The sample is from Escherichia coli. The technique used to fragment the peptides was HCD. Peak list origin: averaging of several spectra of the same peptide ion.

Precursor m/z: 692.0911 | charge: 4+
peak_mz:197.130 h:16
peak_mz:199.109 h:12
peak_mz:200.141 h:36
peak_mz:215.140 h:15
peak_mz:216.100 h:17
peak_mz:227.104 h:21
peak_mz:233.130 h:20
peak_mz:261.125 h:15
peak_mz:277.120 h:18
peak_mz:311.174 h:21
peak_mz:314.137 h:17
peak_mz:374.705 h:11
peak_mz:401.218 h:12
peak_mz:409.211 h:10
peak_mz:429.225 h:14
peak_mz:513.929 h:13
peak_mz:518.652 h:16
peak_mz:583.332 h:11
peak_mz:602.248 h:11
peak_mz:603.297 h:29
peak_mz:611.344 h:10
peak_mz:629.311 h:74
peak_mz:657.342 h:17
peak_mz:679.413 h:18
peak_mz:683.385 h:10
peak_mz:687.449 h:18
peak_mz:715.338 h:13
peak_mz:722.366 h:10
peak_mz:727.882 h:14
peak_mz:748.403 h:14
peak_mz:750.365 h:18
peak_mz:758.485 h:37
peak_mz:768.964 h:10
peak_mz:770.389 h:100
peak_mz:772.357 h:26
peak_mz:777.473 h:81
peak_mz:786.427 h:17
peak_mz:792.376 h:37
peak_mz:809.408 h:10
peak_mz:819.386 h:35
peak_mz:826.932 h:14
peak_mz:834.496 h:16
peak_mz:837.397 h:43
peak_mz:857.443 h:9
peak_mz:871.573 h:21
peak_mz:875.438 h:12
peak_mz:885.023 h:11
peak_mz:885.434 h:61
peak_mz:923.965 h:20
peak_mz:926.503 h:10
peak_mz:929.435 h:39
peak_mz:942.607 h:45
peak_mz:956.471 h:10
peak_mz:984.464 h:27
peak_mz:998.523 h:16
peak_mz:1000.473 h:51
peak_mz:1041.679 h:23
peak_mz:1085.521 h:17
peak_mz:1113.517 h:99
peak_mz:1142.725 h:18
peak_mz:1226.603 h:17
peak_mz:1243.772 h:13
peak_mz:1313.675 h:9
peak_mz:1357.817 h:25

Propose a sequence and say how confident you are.
MRVTDFSFELPESLIAHYPMPER
P(correct): 99%
Alternative assignments: n/a

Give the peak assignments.
199.109,internal PE-CO
227.104,internal PE
233.130,internal YP-CO
261.125,internal YP
277.120,internal FE
314.137,internal PES
401.218,y3
513.929,y13+++
603.297,b5
611.344,internal PESLIA
629.311,y5
657.342,y11++
722.366,a6
750.365,b6
792.376,y6
809.408,a7
819.386,b7-H2O
837.397,b7
929.435,y7
956.471,y16-NH3++
984.464,b8
1000.473,y8
1085.521,a9
1113.517,b9
1226.603,b10
1313.675,y11

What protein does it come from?
S-adenosylmethionine:tRNA ribosyltransferase-isomerase (queA, P0A7F9), residues 1 to 23.

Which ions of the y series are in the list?
y3, y5, y6, y7, y8, y11 and y13.

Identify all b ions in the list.
b5, b6, b7, b8, b9 and b10.

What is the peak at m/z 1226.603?
m/z 1226.603 represents b10, namely the first 10 residues (MRVTDFSFEL), charge 1+.